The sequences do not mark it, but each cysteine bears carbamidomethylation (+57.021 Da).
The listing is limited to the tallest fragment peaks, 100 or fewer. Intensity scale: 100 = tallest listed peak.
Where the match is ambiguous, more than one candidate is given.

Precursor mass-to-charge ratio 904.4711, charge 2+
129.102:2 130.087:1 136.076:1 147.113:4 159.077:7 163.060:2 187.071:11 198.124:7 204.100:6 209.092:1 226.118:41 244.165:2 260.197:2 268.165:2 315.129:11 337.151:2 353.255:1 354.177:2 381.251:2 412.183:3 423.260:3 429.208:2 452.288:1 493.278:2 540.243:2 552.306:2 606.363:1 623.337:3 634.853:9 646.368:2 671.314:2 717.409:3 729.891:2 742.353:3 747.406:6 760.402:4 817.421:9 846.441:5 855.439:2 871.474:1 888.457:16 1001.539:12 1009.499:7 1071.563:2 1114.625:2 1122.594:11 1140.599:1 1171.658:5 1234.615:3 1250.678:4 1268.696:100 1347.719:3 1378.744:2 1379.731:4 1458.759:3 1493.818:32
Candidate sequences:
  DAQPQPGLIAGHAEYIK (prob. 99%)
Mods: none; Calculated monoisotopic mass: 1806.9264 Da; Mass error: +0.7 ppm; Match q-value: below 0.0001; Measured neutral mass: 1806.928 Da
Peak identities:
129.102 y1-H2O
130.087 y1-NH3
136.076 immonium Y
147.113 y1
159.077 a2
187.071 b2
198.124 QP-CO internal
226.118 QP internal
260.197 y2
268.165 PGL internal
315.129 b3
354.177 QPQ internal
381.251 PGLI internal
412.183 b4
423.260 y3
452.288 PGLIA internal
493.278 PQPGL internal
540.243 b5
552.306 y4
606.363 PQPGLI internal
623.337 y5
634.853 y12 2+
747.406 y14 2+
760.402 y6
817.421 y7
888.457 y8
1001.539 y9
1114.625 y10
1171.658 y11
1250.678 y12-H2O
1268.696 y12
1378.744 y13-H2O
1379.731 y13-NH3
1493.818 y14

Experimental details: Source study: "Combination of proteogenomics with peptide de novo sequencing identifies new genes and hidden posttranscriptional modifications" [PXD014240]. Sample origin: Sordaria macrospora. Conditions of this sample: strain: R19027 (wild type); genotype: wild type; genome: PRJNA391581; material: mycelium; time: 7 days; medium: BMM liquid medium; method: trypsin digestion, pH 8. Enzyme used for proteolysis: trypsin.